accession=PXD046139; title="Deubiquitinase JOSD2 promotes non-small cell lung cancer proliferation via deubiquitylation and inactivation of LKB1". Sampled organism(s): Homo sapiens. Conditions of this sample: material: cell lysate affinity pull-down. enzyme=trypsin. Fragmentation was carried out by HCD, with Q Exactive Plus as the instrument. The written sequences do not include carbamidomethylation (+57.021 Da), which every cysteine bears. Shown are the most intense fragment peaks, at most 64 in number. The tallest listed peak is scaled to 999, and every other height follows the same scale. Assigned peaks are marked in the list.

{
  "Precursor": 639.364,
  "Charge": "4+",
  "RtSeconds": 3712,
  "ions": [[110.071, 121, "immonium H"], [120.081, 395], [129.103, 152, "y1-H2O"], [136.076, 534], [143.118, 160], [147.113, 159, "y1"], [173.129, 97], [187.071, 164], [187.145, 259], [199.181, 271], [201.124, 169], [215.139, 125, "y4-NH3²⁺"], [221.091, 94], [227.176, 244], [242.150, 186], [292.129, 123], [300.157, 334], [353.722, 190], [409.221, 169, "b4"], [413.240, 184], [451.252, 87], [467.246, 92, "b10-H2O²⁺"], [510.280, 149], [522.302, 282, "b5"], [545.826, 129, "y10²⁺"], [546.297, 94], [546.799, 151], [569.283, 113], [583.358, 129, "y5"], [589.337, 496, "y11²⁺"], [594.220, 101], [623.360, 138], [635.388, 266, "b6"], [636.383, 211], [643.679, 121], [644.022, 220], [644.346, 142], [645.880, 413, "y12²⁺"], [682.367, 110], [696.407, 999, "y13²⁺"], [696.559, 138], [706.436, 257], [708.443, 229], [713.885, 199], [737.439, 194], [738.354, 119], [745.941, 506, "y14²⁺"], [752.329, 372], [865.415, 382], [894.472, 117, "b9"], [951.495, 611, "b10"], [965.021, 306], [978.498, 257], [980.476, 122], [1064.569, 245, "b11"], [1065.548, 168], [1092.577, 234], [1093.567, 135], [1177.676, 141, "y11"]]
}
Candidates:
- ASHILISGDGLVTLSGLSHLHSLVK (0.99)
Elemental formula: C114H192N32O34
Calculated monoisotopic mass: 2553.4279 Da
Protein's organism: Homo sapiens